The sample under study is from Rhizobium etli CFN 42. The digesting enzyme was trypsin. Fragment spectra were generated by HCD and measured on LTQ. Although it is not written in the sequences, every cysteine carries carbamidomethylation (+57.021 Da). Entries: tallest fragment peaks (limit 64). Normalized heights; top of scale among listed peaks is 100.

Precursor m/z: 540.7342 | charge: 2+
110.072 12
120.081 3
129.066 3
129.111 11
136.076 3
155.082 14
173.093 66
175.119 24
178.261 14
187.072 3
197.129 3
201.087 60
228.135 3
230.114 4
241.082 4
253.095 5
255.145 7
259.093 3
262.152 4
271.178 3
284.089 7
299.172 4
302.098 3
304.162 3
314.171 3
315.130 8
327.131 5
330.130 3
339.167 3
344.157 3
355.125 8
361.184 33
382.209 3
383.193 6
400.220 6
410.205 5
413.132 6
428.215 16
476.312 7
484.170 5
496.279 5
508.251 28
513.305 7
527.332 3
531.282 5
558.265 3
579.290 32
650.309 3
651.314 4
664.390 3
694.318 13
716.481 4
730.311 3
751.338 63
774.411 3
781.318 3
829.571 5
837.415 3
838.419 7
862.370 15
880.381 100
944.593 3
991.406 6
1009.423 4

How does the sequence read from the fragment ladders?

Precursor neutral mass is 1079.454 Da (m/z 540.7342, charge state 2+).

Start at 19.018 (water plus a proton) and follow the y series from the C-terminus:
y1 175.119: +156.101 = R
y2 304.162: +129.043 = E
y3 361.184: +57.022 = G
y4 508.251: +147.067 = F
y5 579.290: +71.039 = A
y6 694.318: +115.028 = D
y7 751.338: +57.020 = G
y8 880.381: +129.043 = E
y9 1009.423: +129.042 = E
End of the y ladder to MH+: 71.04 = A

Start at 1.007 (a proton) and follow the b series from the N-terminus:
b2 201.087: +200.080 = perhaps A + E (order unknown)
b3 330.130: +129.043 = E

The matched sequence, AEEGDAFGER, has a theoretical mass of 1079.452 Da.

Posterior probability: 99%
Fragment matches: 175.119 -> y1 | 304.162 -> y2 | 361.184 -> y3 | 508.251 -> y4 | 579.290 -> y5 | 694.318 -> y6 | 751.338 -> y7 | 880.381 -> y8 | 1009.423 -> y9 | 201.087 -> b2 | 330.130 -> b3 | 344.157 -> y3-NH3 | 862.370 -> y8-H2O | 991.406 -> y9-H2O | 484.170 -> b5-H2O | 173.093 -> a2 | 187.072 -> EG internal | 241.082 -> EE-H2O internal | 259.093 -> EE internal | 284.089 -> EGD-H2O internal | 302.098 -> EGD internal | 120.081 -> immonium F